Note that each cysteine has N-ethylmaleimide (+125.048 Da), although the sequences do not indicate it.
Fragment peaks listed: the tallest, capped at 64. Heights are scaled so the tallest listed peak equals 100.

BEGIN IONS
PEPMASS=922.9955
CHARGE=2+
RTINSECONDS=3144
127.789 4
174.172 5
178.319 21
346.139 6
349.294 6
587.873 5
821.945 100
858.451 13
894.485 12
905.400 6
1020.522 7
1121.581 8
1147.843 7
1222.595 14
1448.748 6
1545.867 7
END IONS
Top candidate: TTPPILTTHELSEIHR
Estimated confidence: strong
Modified residues: none; Formula: C81H133N23O26; Matched intensity: 60%; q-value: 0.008; Residues whose order the peaks leave open: P4-L6, H9-R16
Interpreted peaks: y14++ at 821.945, y8 at 1020.522, y9 at 1121.581, y10 at 1222.595, y13 at 1545.867

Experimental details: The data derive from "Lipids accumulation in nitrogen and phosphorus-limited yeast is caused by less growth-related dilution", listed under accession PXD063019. The study covers Yarrowia lipolytica and Rhodotorula toruloides. The sample: strain: IFO0880; material: cells; method: label-free data-dependent acquisition, Orbitrap Fusion Lumos. Protease for the digest: trypsin. Fragmentation was done with HCD.